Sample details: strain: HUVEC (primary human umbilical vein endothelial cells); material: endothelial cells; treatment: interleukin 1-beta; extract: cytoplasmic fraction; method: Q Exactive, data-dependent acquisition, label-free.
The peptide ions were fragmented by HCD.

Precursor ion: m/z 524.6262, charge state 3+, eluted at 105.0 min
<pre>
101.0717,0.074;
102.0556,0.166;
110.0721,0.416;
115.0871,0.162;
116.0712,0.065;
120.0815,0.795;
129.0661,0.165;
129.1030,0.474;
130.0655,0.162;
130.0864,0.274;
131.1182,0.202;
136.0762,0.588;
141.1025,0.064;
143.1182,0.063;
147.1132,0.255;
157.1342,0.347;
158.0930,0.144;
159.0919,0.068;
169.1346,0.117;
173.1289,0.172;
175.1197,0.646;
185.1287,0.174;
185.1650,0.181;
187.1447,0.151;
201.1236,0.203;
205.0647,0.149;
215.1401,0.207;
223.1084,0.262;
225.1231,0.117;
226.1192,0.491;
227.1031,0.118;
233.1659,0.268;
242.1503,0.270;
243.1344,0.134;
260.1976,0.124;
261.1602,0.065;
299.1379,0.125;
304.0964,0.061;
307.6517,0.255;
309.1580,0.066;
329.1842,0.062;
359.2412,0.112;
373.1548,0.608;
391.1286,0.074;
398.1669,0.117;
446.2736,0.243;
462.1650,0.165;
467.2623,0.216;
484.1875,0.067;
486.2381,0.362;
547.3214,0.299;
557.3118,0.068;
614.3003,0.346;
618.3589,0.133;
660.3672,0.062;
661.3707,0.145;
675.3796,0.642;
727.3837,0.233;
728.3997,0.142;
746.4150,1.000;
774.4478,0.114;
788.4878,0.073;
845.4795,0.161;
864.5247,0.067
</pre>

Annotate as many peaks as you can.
{"y1 +R": 175.1197, "y3 +IA": 359.2412, "y4 +S": 446.2736, "y5 +T": 547.3214, "y6 +A": 618.3589, "y7 +G": 675.3796, "y8 +A": 746.4150, "y9 +V": 845.4795, "b2 +IQ": 242.1503, "b4 +PQ": 467.2623, "b5 +M[Oxidation]": 614.3003, "b6 +L": 727.3837, "y1-NH3": 158.0930, "b2-NH3": 225.1231, "internal PQM[Oxidation]": 373.1548, "internal PQM[Oxidation]L": 486.2381, "imm. Q": 101.0717}

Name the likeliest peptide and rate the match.
1. IQPQM[Oxidation]LVAGATSIAR (99%)

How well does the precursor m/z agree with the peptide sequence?
The error is +4.2 ppm relative to the theoretical m/z of 524.6240.

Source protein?
Vinculin (VCL, P18206), residues 744 to 758.

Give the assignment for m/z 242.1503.
At m/z 242.1503 the ion is b2, which denotes the first 2 residues (IQ), charge 1+.